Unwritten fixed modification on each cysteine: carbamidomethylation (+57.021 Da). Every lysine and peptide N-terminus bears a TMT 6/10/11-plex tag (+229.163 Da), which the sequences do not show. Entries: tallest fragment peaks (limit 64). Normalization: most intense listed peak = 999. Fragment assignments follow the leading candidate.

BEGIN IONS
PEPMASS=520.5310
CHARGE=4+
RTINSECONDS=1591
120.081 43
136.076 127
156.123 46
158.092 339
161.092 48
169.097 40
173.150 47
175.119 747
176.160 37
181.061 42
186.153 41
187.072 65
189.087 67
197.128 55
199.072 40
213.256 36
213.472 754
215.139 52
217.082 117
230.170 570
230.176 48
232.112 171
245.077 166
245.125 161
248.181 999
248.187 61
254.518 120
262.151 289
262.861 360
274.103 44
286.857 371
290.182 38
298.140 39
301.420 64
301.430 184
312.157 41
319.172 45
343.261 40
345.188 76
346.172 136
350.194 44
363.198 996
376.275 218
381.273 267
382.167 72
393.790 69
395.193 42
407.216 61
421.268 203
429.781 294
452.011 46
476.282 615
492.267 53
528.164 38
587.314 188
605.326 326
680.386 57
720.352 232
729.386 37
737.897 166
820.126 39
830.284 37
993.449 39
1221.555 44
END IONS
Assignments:
158.092 y1-NH3
161.092 internal TS-CO
175.119 y1
187.072 internal GE
189.087 internal TS
197.128 internal LT-H2O
199.072 internal ES-H2O
215.139 internal LT
217.082 internal ES
230.170 cleaved tag
245.077 internal ED
245.125 y2-NH3
262.151 y2
274.103 internal ESG
286.857 b3^3
345.188 y3-H2O
346.172 y3-NH3
363.198 y3
421.268 b3-NH3^2
429.781 b3^2
476.282 y4
492.267 b9^3
587.314 y5-H2O
605.326 y5
680.386 b8^2
720.352 y6
729.386 b9-NH3^2
737.897 b9^2
993.449 y9
1221.555 y11
Candidates, best first:
  KRN(deam)VESGEDELTSR (fair, 80%)
  KR(cit)NVESGEDELTSR (speculative, 20%)
Protein match: Serine/threonine-protein phosphatase PGAM5, mitochondrial (Pgam5, Q8BX10)
Residues: 74-87
Organism: Mus musculus

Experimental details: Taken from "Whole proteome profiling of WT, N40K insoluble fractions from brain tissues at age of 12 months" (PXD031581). Source species: Mus musculus. Sample conditions: run type: fraction series; material: hippocampus; time: 12 months of age; extract: RIPA-insoluble fraction (8 M urea, 2% SDS); tmt mix: wild type and N40K transgenic; fraction: 30. The proteins had been digested by trypsin. Mass spectrometer: Q Exactive HF. Fragmentation method: HCD.